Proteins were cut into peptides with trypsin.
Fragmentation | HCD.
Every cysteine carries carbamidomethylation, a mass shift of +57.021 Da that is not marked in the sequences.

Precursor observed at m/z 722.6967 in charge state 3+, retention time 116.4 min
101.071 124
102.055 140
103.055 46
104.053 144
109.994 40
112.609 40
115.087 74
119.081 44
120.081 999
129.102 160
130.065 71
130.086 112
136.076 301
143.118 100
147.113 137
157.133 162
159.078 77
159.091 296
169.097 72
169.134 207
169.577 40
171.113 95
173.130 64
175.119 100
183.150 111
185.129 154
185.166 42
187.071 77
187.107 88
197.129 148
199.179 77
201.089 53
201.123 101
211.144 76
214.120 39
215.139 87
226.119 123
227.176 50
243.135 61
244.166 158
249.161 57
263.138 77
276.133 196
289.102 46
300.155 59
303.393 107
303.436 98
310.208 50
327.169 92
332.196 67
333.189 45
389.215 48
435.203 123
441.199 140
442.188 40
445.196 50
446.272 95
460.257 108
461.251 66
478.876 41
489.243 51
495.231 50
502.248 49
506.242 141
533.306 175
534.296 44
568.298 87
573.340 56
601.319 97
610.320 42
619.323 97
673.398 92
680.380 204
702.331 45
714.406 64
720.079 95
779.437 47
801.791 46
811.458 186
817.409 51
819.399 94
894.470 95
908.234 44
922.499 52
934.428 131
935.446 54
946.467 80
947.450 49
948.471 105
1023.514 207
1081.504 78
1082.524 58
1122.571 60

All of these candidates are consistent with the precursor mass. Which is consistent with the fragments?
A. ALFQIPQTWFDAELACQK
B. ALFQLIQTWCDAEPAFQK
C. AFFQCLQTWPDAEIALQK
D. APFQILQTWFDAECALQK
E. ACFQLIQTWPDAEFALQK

A
Tally of matched b and y ions: 11 for A, 5 for B, 1 for C, 6 for D and 2 for E.

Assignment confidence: 99%
Fragment assignments: 147.113 -> y1 | 435.203 -> y3 | 506.242 -> y4 | 619.323 -> y5 | 819.399 -> y7 | 934.428 -> y8 | 1081.504 -> y9 | 185.129 -> b2 | 332.196 -> b3 | 460.257 -> b4 | 573.340 -> b5 | 129.102 -> y1-H2O | 130.086 -> y1-NH3 | 157.133 -> a2 | 327.169 -> internal-PQT | 101.071 -> imm(Q) | 102.055 -> imm(E) | 120.081 -> imm(F) | 159.091 -> imm(W)